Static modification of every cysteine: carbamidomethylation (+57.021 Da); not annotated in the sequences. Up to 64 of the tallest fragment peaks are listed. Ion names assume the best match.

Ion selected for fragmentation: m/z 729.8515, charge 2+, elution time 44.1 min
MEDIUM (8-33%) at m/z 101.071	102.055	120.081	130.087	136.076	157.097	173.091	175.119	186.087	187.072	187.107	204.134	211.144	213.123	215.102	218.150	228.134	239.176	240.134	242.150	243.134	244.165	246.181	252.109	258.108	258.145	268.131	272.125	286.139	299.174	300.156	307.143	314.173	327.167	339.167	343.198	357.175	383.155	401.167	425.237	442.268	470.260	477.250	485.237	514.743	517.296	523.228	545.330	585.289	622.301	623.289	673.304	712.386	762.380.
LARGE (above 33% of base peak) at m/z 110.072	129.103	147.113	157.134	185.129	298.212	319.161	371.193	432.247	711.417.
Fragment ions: 147.113 y1 +K, 307.143 y2 +C, 477.250 y4 +GL, 762.380 y7 +GVE, 514.743 y9²⁺ +HE, 673.304 y12²⁺ +STE, 129.103 y1-H2O, 130.087 y1-NH3, 102.055 immonium E, 110.072 immonium H
Interpretation: LSTEHEGVEGLCK
How sure: 0.99
Mods: only the fixed ones
Monoisotopic mass: 1457.6820 Da
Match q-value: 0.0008
From protein: Plasma membrane calcium-transporting ATPase mca-1 (mca-1, G5EFR6)
Precursor neutral mass: 1457.688 Da
Order not fixed by the main ion series: S2-E4, H5-E6, G7-E9, G10-L11

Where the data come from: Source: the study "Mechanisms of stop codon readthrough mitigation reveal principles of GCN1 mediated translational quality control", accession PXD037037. The study covers Caenorhabditis elegans and Homo sapiens. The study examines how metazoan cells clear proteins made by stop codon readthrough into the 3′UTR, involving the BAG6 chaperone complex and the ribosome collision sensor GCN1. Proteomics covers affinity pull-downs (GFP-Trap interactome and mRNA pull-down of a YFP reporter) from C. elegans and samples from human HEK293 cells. For digestion, trypsin was used. Precursors were fragmented using HCD; instrument: Q Exactive HF.